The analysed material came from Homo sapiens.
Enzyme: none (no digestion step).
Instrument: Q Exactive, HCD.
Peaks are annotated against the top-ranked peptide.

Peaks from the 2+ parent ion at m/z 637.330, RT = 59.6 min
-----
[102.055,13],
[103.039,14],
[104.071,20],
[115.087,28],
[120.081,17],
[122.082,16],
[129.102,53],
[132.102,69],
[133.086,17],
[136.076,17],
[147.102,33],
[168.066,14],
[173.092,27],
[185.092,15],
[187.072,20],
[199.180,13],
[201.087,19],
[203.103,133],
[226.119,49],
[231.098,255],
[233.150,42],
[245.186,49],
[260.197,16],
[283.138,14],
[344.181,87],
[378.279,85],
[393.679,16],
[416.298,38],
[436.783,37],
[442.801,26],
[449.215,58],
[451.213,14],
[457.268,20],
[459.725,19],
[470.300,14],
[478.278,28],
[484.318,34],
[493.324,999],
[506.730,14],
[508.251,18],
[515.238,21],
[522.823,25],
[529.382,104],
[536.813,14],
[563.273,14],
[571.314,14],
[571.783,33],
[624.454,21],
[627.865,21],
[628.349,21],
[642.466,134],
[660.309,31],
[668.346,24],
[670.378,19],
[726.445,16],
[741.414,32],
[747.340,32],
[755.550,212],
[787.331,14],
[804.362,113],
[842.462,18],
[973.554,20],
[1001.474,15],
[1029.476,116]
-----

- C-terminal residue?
  Leucine or isoleucine, written L/I.

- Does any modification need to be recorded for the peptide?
  No, none to report.

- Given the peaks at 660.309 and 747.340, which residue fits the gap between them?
  A residue mass of 87.032, that of serine (S), matches the observed gap of 87.031.

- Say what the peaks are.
  imm. E at 102.055, y1 at 132.102, imm. Y at 136.076, y2 at 245.186, b7-H2O²⁺ at 393.679, b3 at 449.215, b8²⁺ at 451.213, y4 at 470.300, b9-NH3²⁺ at 506.730, b9²⁺ at 515.238, b10-NH3²⁺ at 563.273, b10²⁺ at 571.783, b5 at 660.309, b6 at 747.340, b7-NH3 at 787.331, b7 at 804.362, a9 at 1001.474, b9 at 1029.476

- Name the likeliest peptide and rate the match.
  REYPNSGPQLL [99%]

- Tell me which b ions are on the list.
  b3, b5, b6, b7, b8, b9 and b10.

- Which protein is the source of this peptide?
  E3 ubiquitin-protein ligase SHPRH (SHPRH, Q149N8), residues 357 to 367.

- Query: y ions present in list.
  y1, y2 and y4.

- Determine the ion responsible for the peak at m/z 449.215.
  The peak at m/z 449.215 comes from b3, that is, the first 3 residues (REY), charge 1+.